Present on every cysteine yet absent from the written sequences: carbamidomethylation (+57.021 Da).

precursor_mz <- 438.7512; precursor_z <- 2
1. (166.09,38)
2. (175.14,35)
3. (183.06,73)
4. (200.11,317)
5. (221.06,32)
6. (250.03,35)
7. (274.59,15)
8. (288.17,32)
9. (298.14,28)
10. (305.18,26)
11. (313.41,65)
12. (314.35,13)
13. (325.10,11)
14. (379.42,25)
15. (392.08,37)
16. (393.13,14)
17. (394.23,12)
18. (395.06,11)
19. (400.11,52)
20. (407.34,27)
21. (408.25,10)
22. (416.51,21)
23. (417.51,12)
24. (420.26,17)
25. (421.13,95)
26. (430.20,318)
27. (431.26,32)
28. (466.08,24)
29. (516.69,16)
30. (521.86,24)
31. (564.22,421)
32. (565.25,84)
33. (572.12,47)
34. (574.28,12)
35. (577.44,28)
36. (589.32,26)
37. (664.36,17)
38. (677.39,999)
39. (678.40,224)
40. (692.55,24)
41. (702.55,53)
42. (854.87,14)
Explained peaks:
m/z 175.14: y1 +R
m/z 288.17: y2 +I
m/z 564.22: y4 +EF
m/z 677.39: y5 +L
m/z 200.11: b2 +AQ
m/z 589.32: b5 +LEF
m/z 183.06: b2-NH3
m/z 565.25: y4+i
m/z 678.40: y5+i
Leading candidate: AQLEFIR (very likely, 90%)
PTMs: none; Theoretical neutral mass: 875.4865 Da; Precursor mass error: +1.5 ppm; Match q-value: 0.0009; Neutral mass: 875.488 Da; Order not shown by the fragments: A1-Q2, E4-F5

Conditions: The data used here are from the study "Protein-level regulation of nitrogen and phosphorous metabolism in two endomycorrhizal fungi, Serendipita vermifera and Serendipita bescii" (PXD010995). Sampled organism(s): Serendipita vermifera MAFF 305830. Sample conditions: method: 2D LC-MS/MS, LTQ Orbitrap. The protease used was trypsin. Fragment tolerance: 0.5 m/z.